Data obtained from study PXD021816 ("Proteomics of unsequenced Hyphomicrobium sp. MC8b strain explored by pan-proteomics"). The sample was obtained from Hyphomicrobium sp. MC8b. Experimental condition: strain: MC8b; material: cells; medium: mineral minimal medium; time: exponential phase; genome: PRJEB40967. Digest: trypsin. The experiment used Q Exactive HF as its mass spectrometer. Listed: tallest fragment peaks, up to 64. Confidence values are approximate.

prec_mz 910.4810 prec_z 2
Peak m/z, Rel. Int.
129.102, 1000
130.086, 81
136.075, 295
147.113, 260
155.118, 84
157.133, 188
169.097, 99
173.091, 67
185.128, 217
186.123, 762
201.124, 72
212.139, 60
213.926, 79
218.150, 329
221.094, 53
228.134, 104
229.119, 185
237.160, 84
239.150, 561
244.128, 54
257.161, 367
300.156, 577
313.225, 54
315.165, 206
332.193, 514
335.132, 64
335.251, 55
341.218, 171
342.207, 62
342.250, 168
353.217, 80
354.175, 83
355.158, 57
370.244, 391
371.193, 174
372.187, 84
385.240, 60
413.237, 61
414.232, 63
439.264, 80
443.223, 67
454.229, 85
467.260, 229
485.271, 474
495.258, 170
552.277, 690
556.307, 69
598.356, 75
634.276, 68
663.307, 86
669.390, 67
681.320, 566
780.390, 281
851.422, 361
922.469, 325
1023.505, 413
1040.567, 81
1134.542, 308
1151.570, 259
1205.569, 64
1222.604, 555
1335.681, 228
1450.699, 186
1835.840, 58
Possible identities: {"GKALDLAQTAAVEGYNAK": "99%"}
Modified residues: none; Calculated mass: 1818.9476 Da; Precursor error: -0.1 ppm; Explained intensity: 90%; Cleavages seen: 16 of 17; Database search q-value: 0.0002
Marked peaks:
  129.102 y1-H2O
  186.123 b2
  552.277 y5
  300.156 int ALD
  681.320 y6
  239.150 b3-H2O
  1222.604 y12
  332.193 y3
  485.271 b5
  1023.505 y10
  370.244 b4
  257.161 b3
  851.422 y8
  218.150 y2
  922.469 y9
  1134.542 y11-NH3
  136.075 immonium Y
  780.390 y7
  147.113 y1
  1151.570 y11
  467.260 b5-H2O
  1335.681 y13
  185.128 int AL
  315.165 y3-NH3
  157.133 int AL-CO
  1450.699 y14
  229.119 int LD
  371.193 int AAVE
  495.258 y4
  342.250 a4
  169.097 b2-NH3
  663.307 y6-H2O
  372.187 int AQTA
  1040.567 b11
  130.086 y1-NH3
  353.217 b4-NH3
  598.356 b6
  201.124 y2-NH3
  669.390 b7
  173.091 int TA
  1205.569 y12-NH3
  335.132 int GYN
  414.232 int LAQT
  413.237 int ALDL
  313.225 int KAL
  244.128 int TAA